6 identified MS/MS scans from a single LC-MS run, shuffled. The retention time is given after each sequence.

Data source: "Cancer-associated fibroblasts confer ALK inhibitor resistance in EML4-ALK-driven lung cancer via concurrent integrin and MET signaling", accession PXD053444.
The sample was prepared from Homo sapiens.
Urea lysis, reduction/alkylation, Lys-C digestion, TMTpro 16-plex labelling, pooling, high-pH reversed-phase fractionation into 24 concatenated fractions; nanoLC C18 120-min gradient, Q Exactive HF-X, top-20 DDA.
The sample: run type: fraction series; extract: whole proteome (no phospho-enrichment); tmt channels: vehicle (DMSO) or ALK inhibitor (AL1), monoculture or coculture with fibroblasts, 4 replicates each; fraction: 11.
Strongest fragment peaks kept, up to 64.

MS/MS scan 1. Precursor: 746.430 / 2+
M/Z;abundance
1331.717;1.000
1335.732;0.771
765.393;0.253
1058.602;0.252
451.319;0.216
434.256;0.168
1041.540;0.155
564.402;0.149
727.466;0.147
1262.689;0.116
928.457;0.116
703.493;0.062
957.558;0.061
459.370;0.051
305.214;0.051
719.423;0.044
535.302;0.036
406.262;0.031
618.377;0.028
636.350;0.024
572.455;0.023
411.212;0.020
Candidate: [+304.2071]-ETTEYLK[+304.2071] 99%
Labelled peaks: 305.214 (tag ion) | 406.262 (a1) | 434.256 (b1) | 451.319 (y1) | 535.302 (b2) | 564.402 (y2) | 636.350 (b3) | 727.466 (y3) | 765.393 (b4) | 928.457 (b5) | 957.558 (y5) | 1041.540 (b6) | 1058.602 (y6)
Elution time: 44.3 minutes

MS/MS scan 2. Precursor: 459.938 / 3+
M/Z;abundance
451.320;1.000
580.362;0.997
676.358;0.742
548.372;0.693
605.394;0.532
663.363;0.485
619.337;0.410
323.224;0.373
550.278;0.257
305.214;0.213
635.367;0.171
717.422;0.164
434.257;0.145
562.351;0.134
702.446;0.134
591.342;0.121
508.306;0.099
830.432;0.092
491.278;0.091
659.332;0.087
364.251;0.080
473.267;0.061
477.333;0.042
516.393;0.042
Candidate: [+304.2071]-EGQGPGPK[+304.2071] 99%
Labelled peaks: 305.214 (tag ion) | 434.257 (b1) | 451.320 (y1) | 473.267 (b2-H2O) | 491.278 (b2) | 548.372 (y2) | 591.342 (a3) | 605.394 (y3) | 619.337 (b3) | 659.332 (b4-NH3) | 676.358 (b4) | 702.446 (y4) | 830.432 (b6)
Elution time: 29.9 minutes

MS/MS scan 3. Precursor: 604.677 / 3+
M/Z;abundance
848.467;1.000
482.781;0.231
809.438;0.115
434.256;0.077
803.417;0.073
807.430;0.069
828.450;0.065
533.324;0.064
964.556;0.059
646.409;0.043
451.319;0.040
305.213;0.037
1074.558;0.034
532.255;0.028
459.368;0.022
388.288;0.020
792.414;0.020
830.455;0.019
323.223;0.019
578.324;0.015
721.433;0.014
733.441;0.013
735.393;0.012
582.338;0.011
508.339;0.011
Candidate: [+304.2071]-EVLSDPEMRK[+304.2071] 99%
Labelled peaks: 305.213 (tag ion) | 434.256 (b1) | 451.319 (y1) | 482.781 (y5^2) | 533.324 (b2) | 646.409 (b3) | 721.433 (y3-NH3) | 733.441 (b4) | 830.455 (b5-H2O) | 848.467 (b5) | 964.556 (y5) | 1074.558 (b7)
Elution time: 43.0 minutes

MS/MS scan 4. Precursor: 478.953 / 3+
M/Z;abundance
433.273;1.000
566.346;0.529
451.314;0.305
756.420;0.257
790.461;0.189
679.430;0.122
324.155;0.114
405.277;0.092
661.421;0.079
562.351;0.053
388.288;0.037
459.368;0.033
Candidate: [+304.2071]-QPPEIDK[+304.2071] 99%
Labelled peaks: 324.155 (PPE internal) | 405.277 (a1) | 433.273 (b1) | 566.346 (y2) | 661.421 (y3-H2O) | 679.430 (y3) | 756.420 (b4) | 790.461 (y4-H2O)
Elution time: 41.7 minutes

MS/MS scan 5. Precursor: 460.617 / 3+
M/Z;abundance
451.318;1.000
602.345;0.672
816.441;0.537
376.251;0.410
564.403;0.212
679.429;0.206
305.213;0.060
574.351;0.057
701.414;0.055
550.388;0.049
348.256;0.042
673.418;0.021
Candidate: [+304.2071]-APEVDIK[+304.2071] 99%
Labelled peaks: 305.213 (tag ion) | 348.256 (a1) | 376.251 (b1) | 451.318 (y1) | 564.403 (y2) | 574.351 (a3) | 602.345 (b3) | 673.418 (a4) | 679.429 (y3) | 701.414 (b4) | 816.441 (b5)
Elution time: 47.2 minutes

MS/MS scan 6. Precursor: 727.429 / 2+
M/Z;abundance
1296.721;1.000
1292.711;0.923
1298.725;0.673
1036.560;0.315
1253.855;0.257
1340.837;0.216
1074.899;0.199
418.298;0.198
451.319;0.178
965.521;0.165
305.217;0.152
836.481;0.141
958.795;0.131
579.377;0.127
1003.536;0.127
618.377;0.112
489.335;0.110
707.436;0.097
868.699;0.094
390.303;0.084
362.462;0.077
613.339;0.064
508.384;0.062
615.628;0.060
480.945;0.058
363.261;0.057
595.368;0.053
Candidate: [+304.2071]-LAEEQQK[+304.2071] 99%
Labelled peaks: 390.303 (a1) | 418.298 (b1) | 451.319 (y1) | 489.335 (b2) | 579.377 (y2) | 618.377 (b3) | 707.436 (y3) | 836.481 (y4) | 965.521 (y5) | 1003.536 (b6) | 1036.560 (y6)
Elution time: 36.4 minutes